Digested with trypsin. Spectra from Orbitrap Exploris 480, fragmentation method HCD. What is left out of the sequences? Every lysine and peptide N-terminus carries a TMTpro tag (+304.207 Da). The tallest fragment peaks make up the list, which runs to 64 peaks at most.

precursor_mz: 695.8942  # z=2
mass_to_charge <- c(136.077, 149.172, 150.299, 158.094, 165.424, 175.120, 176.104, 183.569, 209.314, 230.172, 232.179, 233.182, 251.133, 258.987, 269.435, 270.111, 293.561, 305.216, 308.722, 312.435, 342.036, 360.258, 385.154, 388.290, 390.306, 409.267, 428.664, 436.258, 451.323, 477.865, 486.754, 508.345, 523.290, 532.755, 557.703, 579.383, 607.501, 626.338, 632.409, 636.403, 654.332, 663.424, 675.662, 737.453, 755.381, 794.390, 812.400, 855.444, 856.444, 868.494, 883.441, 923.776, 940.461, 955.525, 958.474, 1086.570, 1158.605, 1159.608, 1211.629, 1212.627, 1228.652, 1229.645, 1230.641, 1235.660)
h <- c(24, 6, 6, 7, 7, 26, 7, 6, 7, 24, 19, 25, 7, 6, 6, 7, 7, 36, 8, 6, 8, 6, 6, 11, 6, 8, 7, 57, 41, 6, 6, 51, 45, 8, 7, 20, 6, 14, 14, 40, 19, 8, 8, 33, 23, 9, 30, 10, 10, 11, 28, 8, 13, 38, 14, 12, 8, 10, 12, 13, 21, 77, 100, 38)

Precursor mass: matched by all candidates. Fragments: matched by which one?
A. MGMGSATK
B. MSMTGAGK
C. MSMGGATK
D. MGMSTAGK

B

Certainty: 0.99
Interpreted peaks: 451.323 y1; 508.345 y2; 579.383 y3; 636.403 y4; 737.453 y5; 868.494 y6; 955.525 y7; 436.258 b1; 523.290 b2; 654.332 b3; 755.381 b4; 812.400 b5; 883.441 b6; 940.461 b7; 794.390 b5-H2O; 626.338 a3; 855.444 a6; 305.216 whole tag; 856.444 a6 M+1